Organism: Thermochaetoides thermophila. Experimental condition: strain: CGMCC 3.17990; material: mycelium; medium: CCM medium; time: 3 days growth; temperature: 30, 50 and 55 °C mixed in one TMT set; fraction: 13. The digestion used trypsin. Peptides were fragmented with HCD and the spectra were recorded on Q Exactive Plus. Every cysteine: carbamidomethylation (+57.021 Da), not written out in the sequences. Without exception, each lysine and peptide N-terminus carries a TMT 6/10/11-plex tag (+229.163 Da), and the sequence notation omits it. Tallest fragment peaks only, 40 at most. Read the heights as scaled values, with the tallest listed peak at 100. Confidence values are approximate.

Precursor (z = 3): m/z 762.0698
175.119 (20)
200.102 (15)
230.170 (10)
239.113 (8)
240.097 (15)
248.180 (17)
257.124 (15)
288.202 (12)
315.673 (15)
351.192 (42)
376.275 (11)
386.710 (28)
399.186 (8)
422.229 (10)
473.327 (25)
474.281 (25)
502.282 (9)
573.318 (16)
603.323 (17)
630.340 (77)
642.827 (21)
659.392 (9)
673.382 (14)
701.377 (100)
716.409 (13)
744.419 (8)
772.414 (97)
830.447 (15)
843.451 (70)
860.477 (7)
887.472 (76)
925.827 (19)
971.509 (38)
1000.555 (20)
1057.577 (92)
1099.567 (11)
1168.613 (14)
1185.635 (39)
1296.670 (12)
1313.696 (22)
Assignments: 175.119 y1, 200.102 internal-AQ, 230.170 cleaved tag, 257.124 internal-QQ, 288.202 y2, 474.281 y3, 502.282 b4, 573.318 b5, 603.323 y4, 630.340 b6, 673.382 a7, 701.377 b7, 716.409 y5, 744.419 a8, 772.414 b8, 830.447 y6, 843.451 b9, 887.472 y7, 971.509 b10, 1000.555 y8, 1057.577 y9, 1099.567 b11, 1168.613 y10-17, 1185.635 y10, 1296.670 y11-17, 1313.696 y11
First choice: GASGAGAAAQQQGLGNLEWLR
Confidence: very high
PTMs: only the fixed ones | Theoretical neutral mass: 2283.1923 Da | Precursor error: -2.1 ppm | Cleavages seen: 17 of 20 | Protein: UV excision repair protein RAD23 (CTHT_0025730, G0S673) | Taxon: Chaetomium thermophilum | Observed mass: 2283.188 Da | Residues the ladder does not order: G1-G4